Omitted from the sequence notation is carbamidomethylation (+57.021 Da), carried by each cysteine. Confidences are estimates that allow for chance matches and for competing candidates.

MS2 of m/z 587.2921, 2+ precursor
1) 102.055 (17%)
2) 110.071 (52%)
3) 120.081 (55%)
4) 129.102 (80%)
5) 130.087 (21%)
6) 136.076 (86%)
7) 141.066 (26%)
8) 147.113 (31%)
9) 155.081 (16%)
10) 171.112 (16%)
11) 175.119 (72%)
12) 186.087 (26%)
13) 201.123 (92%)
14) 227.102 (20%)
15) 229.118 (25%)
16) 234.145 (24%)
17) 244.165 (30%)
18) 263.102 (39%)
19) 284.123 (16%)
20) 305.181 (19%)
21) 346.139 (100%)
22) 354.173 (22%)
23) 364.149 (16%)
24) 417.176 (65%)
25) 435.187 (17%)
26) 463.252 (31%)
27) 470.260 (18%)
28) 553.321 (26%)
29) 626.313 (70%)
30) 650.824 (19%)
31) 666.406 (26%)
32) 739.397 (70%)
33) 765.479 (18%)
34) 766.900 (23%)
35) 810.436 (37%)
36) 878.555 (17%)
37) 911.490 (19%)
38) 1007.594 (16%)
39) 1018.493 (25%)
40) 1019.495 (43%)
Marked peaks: y(1) = 147.11; y(2) = 234.15; y(3) = 305.18; y(5) = 463.25; y(6) = 626.31; y(7) = 739.40; y(8) = 810.44; y(9) = 911.49; b(2) = 263.10; b(3) = 364.15; b(4) = 435.19; y(1)-H2O = 129.10; y(1)-NH3 = 130.09; b(3)-H2O = 346.14; b(4)-H2O = 417.18; Imm-Y = 136.08
Assignment: [Formyl]-YATALYSAASK, probability 0.90
Calculated monoisotopic mass: 1172.5714 Da
Mass error: -1.5 ppm
Bond coverage: 8 of 10
Species: Mus musculus
Precursor neutral mass: 1172.570 Da
Residues the ladder does not order: Y1-A2, S7-A8

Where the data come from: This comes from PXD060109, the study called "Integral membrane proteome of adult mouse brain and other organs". organism=Mus musculus. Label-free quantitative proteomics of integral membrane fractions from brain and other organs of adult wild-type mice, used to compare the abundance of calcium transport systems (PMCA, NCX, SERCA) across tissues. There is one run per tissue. Experimental condition: genotype: wild type; material: skeletal muscle; extract: integral membrane fraction (carbonate-extracted); time: adult. Proteins were digested with trypsin.